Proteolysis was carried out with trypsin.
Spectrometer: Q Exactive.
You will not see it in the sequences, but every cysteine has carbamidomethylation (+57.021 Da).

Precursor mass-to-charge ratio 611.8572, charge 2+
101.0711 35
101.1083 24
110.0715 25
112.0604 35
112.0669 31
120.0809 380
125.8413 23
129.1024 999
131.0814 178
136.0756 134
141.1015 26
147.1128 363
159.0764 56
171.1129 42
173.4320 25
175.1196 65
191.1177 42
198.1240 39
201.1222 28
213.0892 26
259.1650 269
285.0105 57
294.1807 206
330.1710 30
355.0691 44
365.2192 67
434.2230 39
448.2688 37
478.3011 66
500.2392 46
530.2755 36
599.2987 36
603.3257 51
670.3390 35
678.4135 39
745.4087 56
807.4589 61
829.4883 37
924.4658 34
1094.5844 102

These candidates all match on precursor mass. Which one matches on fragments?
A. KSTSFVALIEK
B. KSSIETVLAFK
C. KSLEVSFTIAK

Option B: KSSIETVLAFK. Tally of matched b and y ions: 1 for A, 7 for B and 1 for C.

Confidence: high
Peak identities:
101.1083  a1
120.0809  F immonium
129.1024  y1-H2O
147.1128  y1
198.1240  b2-H2O
294.1807  y2
365.2192  y3
478.3011  y4
678.4135  y6
745.4087  b7
807.4589  y7